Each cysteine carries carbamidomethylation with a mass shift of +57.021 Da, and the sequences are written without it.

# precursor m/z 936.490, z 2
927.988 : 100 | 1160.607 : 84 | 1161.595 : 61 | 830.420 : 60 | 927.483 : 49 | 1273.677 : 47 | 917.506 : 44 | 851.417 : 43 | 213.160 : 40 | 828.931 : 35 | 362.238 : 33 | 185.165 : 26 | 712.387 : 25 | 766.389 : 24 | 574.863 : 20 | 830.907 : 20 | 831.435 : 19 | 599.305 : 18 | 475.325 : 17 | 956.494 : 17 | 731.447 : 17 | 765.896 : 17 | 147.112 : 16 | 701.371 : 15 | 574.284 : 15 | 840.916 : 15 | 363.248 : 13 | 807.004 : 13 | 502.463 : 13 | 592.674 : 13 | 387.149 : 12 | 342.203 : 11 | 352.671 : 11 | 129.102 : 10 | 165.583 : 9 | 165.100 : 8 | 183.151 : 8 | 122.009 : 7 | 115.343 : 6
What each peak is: {"147.11": "y1", "362.24": "y3", "475.33": "y4", "731.45": "y6", "917.51": "y8", "1273.68": "y11", "701.37": "y12^2", "765.90": "y13^2", "830.42": "y14^2", "213.16": "b2", "342.20": "b3", "599.31": "b5", "712.39": "b6", "129.10": "y1-H2O", "185.17": "a2", "927.48": "prec-H2O^2", "927.99": "prec-NH3^2", "387.15": "internal EEQ"}
Candidate: VLEEQINEGEQQLKSK
Confidence: almost certain, 99%
Other candidates: none close
Formula: C79H134N22O30 | Calculated monoisotopic mass: 1870.9636 Da | Matched intensity: 55% | Backbone bonds with an ion: 10 of 15 | From protein: Sorting nexin-4 (SNX4, O95219) | Residues: 377-392 | Protein's organism: Homo sapiens

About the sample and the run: Taxonomy: Homo sapiens. The proteins underwent trypsin digestion. MS/MS fragmentation: HCD.